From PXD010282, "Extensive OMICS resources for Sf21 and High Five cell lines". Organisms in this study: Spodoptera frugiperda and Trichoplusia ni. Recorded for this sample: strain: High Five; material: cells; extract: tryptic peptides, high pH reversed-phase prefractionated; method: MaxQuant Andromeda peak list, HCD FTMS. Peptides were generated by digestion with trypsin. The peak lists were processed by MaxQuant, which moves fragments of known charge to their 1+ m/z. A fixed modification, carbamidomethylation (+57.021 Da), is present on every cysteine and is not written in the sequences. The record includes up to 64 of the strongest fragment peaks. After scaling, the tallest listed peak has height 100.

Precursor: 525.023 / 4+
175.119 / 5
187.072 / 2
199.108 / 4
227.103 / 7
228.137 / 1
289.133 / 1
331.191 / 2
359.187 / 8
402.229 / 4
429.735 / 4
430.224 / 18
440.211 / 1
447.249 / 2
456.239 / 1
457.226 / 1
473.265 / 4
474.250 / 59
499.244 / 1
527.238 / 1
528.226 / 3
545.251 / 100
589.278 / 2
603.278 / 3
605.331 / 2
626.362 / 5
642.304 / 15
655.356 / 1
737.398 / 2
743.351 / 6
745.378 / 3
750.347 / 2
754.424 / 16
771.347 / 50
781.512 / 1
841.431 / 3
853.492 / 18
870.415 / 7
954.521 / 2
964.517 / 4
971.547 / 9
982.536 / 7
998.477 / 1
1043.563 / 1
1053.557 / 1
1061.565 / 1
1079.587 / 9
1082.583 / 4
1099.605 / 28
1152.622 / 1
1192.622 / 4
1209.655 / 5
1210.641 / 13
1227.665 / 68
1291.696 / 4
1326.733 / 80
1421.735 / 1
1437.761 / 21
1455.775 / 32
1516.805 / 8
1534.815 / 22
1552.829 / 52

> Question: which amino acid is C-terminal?
Arginine (R)

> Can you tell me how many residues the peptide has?
18 residues.

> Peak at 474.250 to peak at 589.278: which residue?
That is a gap of 115.028, so it matches aspartate (D) (residue mass 115.027).

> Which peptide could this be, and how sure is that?
RAMADPEVQQILRDPAMR, 99%

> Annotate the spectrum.
mz,ion
175.119,y1+
187.072,internal AD
199.108,internal PE-CO
227.103,internal PE
228.137,internal VQ
289.133,y2-NH3+
331.191,a3+
359.187,b3+
402.229,a4+
429.735,y7++
430.224,b4+
456.239,y4-H2O+
457.226,y4-NH3+
474.250,y4+
527.238,b5-H2O+
528.226,b5-NH3+
545.251,b5+
589.278,y5+
605.331,y10-H2O++
642.304,b6+
655.356,y11-NH3++
743.351,a7+
745.378,y6+
771.347,b7+
841.431,y7-NH3+
870.415,b8+
954.521,y8-NH3+
971.547,y8+
998.477,b9+
1082.583,y9-NH3+
1099.605,y9+
1209.655,y10-H2O+
1210.641,y10-NH3+
1227.665,y10+
1326.733,y11+
1437.761,y12-H2O+
1455.775,y12+
1534.815,y13-H2O+
1552.829,y13+

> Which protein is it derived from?
Stress-induced-phosphoprotein 1 (LOC118265050, A0A9R0CYE0, Spodoptera frugiperda), residues 485 to 502 (shared; other genes: 2).

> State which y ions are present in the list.
y1, y4, y5, y6, y7, y8, y9, y10, y11, y12 and y13.

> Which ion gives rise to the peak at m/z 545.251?
The peak at m/z 545.251 is the ion b5+, which here means the first 5 residues (RAMAD), charge 1+.

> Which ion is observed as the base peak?
The identity of the m/z 545.251 peak is b5+: the first 5 residues (RAMAD), charge 1+.